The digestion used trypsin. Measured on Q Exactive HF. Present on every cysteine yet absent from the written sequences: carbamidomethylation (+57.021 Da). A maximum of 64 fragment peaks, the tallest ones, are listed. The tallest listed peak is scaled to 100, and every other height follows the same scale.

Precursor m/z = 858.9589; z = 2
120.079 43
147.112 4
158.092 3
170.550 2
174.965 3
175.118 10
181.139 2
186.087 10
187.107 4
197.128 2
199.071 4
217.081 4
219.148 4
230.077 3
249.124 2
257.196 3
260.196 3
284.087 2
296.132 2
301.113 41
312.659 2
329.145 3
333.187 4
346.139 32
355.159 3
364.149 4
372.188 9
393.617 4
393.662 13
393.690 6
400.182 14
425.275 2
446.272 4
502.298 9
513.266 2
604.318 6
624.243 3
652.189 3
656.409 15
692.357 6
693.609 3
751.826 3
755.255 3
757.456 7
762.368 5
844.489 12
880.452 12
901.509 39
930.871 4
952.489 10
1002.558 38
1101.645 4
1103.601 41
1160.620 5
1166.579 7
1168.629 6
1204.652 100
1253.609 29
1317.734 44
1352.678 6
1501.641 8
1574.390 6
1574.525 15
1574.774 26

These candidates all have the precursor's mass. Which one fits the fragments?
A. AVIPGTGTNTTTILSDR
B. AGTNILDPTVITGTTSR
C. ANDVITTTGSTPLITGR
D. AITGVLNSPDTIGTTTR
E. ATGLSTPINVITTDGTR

Option C: ANDVITTTGSTPLITGR. b and y ions matched: 1 for A, 1 for B, 15 for C, 1 for D and 2 for E.

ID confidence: 99%
Assignments: y(12) at 1204.652 | y(13) at 1317.734 | y(11) at 1103.601 | b(3) at 301.113 | y(9) at 901.509 | y(10) at 1002.558 | y(6) at 656.409 | b(4) at 400.182 | y(8) at 844.489 | b(2) at 186.087 | y(1) at 175.118 | a(4) at 372.188 | y(7) at 757.456 | y(3) at 333.187 | y(4) at 446.272 | a(2) at 158.092 | internal ND at 230.077 | internal NDV at 329.145 | b(5) at 513.266 | internal TPLI at 425.275 | b(3)-NH3 at 284.087
Likely also present: DTFVSSQATNYGNALK [z=2] - y(1) at 147.112 | b(2) at 217.081 | y(2) at 260.196 | b(3) at 364.149 | y(5) at 502.298 | y(8) at 880.452 | y(11) at 1166.579 | y(12) at 1253.609 | y(13) at 1352.678